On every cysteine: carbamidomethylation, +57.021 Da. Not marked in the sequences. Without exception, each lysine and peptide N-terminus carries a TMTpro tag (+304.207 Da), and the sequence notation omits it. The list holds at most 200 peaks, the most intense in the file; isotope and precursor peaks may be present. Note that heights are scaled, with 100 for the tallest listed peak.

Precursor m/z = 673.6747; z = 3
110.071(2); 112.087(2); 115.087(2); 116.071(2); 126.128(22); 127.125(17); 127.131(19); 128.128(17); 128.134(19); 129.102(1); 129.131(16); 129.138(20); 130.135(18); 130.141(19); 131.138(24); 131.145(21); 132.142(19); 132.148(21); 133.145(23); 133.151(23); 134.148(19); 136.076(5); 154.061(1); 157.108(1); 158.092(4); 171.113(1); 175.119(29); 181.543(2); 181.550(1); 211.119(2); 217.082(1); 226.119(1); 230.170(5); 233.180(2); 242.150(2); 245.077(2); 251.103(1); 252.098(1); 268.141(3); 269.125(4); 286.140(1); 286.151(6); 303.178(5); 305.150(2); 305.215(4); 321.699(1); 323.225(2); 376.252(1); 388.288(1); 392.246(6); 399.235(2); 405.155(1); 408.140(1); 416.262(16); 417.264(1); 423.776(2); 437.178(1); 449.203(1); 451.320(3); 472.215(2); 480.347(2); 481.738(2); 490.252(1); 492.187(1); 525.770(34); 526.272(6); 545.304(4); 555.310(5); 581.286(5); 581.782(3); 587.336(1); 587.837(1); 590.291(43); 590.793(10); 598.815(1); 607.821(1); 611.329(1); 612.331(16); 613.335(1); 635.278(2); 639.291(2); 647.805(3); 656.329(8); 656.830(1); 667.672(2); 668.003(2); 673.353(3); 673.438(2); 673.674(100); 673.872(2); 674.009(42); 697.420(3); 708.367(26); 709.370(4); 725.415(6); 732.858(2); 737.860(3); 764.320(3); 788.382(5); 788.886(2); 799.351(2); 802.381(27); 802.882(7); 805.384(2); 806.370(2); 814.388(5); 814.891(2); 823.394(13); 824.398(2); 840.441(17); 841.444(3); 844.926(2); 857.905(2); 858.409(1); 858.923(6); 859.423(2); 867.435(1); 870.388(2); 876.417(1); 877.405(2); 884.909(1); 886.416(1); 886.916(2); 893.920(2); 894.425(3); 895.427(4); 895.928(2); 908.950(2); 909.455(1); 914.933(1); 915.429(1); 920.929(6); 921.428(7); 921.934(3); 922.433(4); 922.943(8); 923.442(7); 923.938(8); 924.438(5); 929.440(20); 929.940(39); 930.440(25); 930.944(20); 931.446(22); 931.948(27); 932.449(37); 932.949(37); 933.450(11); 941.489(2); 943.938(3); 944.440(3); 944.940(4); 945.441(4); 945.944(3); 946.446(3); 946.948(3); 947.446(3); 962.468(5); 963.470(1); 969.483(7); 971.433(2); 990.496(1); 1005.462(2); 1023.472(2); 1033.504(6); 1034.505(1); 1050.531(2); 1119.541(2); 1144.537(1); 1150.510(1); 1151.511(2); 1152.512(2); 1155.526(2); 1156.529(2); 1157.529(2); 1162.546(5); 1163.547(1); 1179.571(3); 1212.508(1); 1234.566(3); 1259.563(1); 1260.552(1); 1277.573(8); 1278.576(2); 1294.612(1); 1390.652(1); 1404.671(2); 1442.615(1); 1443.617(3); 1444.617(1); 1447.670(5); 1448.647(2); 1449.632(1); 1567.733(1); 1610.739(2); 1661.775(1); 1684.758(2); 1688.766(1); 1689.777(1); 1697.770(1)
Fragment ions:
p^3 673.674
y9^2 590.291
p^3 iso1 674.009
y8^2 525.770
y1 175.119
b11^2 802.381
y5 708.367
reporter ion 131.138
reporter ion 133.151
reporter ion 133.145
reporter ion 126.128
reporter ion 131.145
reporter ion 132.148
reporter ion 129.138
reporter ion 127.131
reporter ion 134.148
reporter ion 130.141
reporter ion 132.142
reporter ion 128.134
reporter ion 130.135
b5 840.441
reporter ion 127.125
reporter ion 128.128
b3 612.331
y3 416.262
reporter ion 129.131
y6 823.394
y9^2 iso1 590.793
b9^2 656.329
y10-NH3 1277.573
b11^2 iso1 802.882
b6 969.483
b1 392.246
y8^2 iso1 526.272
y8-NH3 1033.504
y2-NH3 286.151
b12^2 858.923
b4 725.415
y9-H2O^2 581.286
Y immonium 136.076
y7-NH3 962.468
y13^2 814.388
y9-NH3 1162.546
y2 303.178
b2 555.310
y12-NH3 1447.670
y4 545.304
y5 iso1 709.370
whole tag 305.215
y1-NH3 158.092
b10^2 737.860
a4 697.420
y9-H2O^2 iso1 581.782
y9 1179.571
y10^2 647.805
b5 iso1 841.444
y6-NH3 806.370
y8 1050.531
y12^2 732.858
DE internal 245.077
y13-NH3 1610.739
R-NH3 immonium 112.087
p-H2O^3 667.672
y6-H2O 805.384
y7-NH3^2 481.738
y13^2 iso1 814.891
a6 941.489
IQ internal 242.150
y10-NH3 iso1 1278.576
p-H2O^3 iso1 668.003
DEAR internal 472.215
y3-NH3 399.235
y6 iso1 824.398
y10-NH3^2 639.291
b12^2 iso1 859.423
YGID internal 449.203
b9^2 iso1 656.830
y9-NH3 iso1 1163.547
b3 iso1 613.335
y8-NH3 iso1 1034.505
y11-NH3 1390.652
y3 iso1 417.264
b8^2 598.815
DE-CO internal 217.082
y1-H2O 157.108
y10 1294.612
GID internal 286.140
y7^2 490.252
GI internal 171.113
DYE internal 408.140
y7-NH3 iso1 963.470
Candidate peptides:
* SYGIDEARDYEIQR [firm]
Intensity explained: 66%
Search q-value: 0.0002
Observed mass: 2018.002 Da

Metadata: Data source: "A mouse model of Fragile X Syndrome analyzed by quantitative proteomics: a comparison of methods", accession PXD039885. Sample: Mus musculus. Experimental condition: material: cerebellum; tmt mix: wild type and Fmr1 knockout. Peptides were produced with trypsin as the protease. Fragmentation by HCD; spectra measured on Orbitrap Eclipse.